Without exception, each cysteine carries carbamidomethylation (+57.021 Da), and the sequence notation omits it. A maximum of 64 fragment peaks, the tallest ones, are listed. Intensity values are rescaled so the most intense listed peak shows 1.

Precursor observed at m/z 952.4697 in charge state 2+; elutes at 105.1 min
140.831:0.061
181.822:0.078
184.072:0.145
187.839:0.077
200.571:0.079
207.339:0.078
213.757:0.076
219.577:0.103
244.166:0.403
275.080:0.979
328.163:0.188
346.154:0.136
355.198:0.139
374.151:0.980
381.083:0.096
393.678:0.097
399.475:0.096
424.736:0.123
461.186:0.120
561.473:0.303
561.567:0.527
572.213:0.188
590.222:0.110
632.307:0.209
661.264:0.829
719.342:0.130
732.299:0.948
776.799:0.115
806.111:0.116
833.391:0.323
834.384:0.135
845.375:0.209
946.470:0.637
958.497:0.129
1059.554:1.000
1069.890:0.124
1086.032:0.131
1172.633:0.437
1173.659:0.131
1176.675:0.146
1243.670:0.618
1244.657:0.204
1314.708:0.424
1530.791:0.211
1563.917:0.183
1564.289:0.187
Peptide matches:
1. [+43.0058]-CAVSEAAIILNSCVEPK (99%)
Modifications: carbamylation on the N-terminus
Chemical formula: C79H134N22O28S2
Calculated monoisotopic mass: 1902.9179 Da
Bonds covered: 12 of 16
Species: Homo sapiens
Neutral mass: 1902.925 Da
Order not fixed by the main ion series: C1-A2, C13-E15, P16-K17
Explained peaks: {"244.166": "y2+", "275.080": "b2+", "346.154": "a3+", "355.198": "y3-H2O+", "374.151": "b3+", "461.186": "b4+", "572.213": "b5-H2O+", "590.222": "b5+", "632.307": "y5+", "661.264": "b6+", "719.342": "y6+", "732.299": "b7+", "833.391": "y7+", "845.375": "b8+", "946.470": "y8+", "1059.554": "y9+", "1172.633": "y10+", "1243.670": "y11+", "1314.708": "y12+", "1530.791": "y14+"}

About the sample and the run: Species: Homo sapiens. The digest was prepared with trypsin. Fragmentation by HCD.